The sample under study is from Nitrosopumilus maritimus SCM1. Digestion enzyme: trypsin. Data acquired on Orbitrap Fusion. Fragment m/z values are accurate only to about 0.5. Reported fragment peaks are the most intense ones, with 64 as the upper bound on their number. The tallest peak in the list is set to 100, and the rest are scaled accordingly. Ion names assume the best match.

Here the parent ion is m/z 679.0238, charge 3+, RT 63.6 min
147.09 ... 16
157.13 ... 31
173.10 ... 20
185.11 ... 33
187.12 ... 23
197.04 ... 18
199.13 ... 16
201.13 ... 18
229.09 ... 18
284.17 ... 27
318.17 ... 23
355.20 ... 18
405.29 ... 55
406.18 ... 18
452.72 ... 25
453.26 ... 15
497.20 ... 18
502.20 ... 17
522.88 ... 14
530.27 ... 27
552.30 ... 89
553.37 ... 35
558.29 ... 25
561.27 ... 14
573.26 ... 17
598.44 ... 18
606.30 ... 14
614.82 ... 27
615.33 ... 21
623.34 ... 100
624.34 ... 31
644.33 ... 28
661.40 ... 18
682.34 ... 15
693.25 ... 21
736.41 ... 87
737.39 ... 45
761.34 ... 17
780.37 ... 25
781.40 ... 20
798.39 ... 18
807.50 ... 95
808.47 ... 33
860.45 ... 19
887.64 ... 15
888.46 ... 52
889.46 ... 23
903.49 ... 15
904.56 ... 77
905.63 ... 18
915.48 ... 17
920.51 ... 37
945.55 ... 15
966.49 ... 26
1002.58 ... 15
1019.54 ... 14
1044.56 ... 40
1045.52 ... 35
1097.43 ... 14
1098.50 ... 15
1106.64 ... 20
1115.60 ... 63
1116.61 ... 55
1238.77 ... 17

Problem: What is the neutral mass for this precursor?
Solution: With 1.00728 as the proton mass, (m/z − 1.00728) × 3 = 2034.050 Da.

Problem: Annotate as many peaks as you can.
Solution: 147.09 is y1, 318.17 is y3, 405.29 is y4, 552.30 is y5, 623.34 is y6, 736.41 is y7, 807.50 is y8, 920.51 is y9, 1106.64 is y11, 284.17 is b3, 355.20 is b4, 598.44 is b6, 798.39 is b8, 1044.56 is b10, 522.88 is b10++, 1115.60 is b11, 558.29 is b11++, 614.82 is b12++, 903.49 is y9-NH3, 682.34 is b7-NH3, 780.37 is b8-H2O, 1098.50 is b11-NH3, 606.30 is y6-NH3 or b12-H2O++, 406.18 is y4 iso1, 553.37 is y5 iso1, 624.34 is y6 iso1, 737.39 is y7 iso1, 808.47 is y8 iso1, 1116.61 is b11 iso1

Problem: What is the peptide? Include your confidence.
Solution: LGIAENTVMDALALAFSGNK, 0.99

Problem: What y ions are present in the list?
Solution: y1, y3, y4, y5, y6, y7, y8, y9 and y11.

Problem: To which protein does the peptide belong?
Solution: DNA ligase (lig, A9A3K1), residues 164 to 183.